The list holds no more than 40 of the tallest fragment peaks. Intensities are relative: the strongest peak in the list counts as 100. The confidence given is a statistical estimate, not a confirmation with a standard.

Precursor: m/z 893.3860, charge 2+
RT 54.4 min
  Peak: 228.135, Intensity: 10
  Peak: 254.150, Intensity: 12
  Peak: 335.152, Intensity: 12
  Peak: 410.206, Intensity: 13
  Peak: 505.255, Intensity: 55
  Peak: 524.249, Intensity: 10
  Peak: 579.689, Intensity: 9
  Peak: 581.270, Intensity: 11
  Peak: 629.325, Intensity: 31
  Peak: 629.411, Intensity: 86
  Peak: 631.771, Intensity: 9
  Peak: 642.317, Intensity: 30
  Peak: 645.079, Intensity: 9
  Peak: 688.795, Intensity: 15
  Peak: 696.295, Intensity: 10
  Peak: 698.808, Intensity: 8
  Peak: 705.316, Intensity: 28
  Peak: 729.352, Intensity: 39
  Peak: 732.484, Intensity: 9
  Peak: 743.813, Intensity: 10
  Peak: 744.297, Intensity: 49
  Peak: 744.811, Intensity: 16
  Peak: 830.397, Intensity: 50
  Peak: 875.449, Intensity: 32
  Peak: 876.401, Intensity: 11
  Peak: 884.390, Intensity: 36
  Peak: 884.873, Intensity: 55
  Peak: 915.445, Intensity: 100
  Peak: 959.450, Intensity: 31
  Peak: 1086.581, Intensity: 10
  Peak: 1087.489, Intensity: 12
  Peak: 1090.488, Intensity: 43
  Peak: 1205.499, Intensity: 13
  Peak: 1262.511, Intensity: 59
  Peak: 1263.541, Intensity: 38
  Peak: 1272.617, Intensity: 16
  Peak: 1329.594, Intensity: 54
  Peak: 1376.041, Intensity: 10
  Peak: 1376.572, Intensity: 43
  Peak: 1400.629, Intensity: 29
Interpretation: [Gln->pyro-Glu]-QAVQNGDMETSHGIC[Carbamidomethyl]R [0.99]
Modified residues: cyclisation to pyroglutamate on the N-terminus and carbamidomethylation on C15 | Monoisotopic mass: 1784.7570 Da | Share of listed intensity explained: 55% | Backbone bonds with an ion: 10 of 15 | Source protein: Importin-13 (IPO13, O94829) | Organism: Homo sapiens | Neutral mass: 1784.757 Da
Fragment matches:
335.152,y2+
505.255,y4+
642.317,y5+
729.352,y6+
830.397,y7+
959.450,y8+
1090.488,y9+
1205.499,y10+
1262.511,y11+
631.771,y11++
1376.572,y12+
688.795,y12++
410.206,b4+
524.249,b5+
581.270,b6+
696.295,b7+
743.813,y13-H2O++
744.297,y13-NH3++
254.150,a3+
884.390,precursor-H2O++
884.873,precursor-NH3++
228.135,internal VQ

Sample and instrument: The specimen is from Homo sapiens. Protease: trypsin. Which fragmentation method? HCD.